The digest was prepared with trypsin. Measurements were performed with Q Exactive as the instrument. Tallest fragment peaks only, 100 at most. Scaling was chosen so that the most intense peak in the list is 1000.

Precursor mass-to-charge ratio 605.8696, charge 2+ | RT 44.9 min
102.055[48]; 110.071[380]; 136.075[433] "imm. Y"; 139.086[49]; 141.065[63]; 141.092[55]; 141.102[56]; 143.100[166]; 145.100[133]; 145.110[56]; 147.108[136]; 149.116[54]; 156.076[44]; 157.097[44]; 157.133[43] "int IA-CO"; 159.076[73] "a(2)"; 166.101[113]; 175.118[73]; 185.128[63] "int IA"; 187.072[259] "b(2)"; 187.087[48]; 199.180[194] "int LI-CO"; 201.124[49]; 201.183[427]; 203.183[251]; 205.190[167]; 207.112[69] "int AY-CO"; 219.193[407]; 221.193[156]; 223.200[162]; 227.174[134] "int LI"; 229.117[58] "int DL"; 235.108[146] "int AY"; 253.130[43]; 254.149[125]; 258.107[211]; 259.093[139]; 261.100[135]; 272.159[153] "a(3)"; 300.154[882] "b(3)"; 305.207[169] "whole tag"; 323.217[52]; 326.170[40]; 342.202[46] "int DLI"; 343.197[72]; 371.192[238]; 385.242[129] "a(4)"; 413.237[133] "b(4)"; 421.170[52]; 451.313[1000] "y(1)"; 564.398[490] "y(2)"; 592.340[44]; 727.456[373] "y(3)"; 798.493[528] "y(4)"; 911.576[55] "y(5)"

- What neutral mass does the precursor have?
  The neutral mass is 1209.725 Da, from (m/z − 1.00728) × 2.

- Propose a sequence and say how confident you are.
  ADLIAYLK[iTRAQ8plex] (0.99)

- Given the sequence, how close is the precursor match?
  Theoretical m/z = 605.8711, thus error = -2.4 ppm.

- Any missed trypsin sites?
  No site was missed.

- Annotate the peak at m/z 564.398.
  m/z 564.398 represents y(2), namely the last 2 residues (LK), charge 1+.